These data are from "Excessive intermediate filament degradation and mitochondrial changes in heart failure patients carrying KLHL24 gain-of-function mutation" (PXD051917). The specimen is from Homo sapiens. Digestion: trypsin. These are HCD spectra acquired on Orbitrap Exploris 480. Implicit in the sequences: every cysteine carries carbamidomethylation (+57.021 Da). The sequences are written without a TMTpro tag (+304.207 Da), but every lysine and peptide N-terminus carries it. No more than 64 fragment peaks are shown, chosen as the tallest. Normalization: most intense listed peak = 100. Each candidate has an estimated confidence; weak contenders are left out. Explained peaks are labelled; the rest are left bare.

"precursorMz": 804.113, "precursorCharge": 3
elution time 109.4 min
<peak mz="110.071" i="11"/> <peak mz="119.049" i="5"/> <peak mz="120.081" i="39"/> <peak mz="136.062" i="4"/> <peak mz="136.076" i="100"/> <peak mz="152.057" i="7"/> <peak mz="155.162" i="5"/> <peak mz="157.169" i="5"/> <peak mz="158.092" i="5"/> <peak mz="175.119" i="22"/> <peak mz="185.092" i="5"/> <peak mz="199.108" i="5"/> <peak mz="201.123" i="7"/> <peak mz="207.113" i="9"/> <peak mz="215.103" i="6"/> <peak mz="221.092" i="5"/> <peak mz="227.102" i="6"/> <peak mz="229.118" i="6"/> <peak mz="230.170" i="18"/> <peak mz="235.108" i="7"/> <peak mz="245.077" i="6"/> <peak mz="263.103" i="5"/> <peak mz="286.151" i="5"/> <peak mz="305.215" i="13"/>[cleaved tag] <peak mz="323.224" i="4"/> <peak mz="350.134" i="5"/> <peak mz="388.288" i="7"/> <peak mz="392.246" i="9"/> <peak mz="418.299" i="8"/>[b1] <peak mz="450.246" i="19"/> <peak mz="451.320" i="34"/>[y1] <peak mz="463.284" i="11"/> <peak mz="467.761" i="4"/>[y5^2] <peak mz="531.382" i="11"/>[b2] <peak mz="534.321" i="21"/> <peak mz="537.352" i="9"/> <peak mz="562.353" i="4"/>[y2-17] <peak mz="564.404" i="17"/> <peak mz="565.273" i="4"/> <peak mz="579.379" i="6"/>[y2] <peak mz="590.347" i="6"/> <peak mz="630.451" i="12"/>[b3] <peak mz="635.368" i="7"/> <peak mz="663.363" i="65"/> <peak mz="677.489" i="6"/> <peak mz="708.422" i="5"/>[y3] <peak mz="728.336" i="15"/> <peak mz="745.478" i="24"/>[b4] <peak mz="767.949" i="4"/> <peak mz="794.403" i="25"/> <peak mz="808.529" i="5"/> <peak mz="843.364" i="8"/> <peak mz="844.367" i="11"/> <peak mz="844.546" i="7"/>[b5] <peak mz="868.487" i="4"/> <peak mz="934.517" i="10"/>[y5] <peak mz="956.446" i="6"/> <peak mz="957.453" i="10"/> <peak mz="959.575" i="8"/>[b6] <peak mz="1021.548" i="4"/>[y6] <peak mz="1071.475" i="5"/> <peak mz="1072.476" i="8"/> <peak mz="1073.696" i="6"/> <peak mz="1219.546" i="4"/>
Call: LLVDVDESTLSPEEQK
ID confidence: secure
Matched intensity: 20%; Source protein: Splicing factor 3B subunit 1 (SF3B1, O75533); Residues: 478-493; Species: Homo sapiens; Neutral mass: 2409.317 Da
Looks chimeric with: SAAEMYGSSFDLDYDFQR (3+), giving y1 175.12, y3 450.25, b2 463.28, b3 534.32, y4 565.27, b4 663.36, y5 728.34, b5 794.40, y6 843.36, y7 956.45, y8 1071.48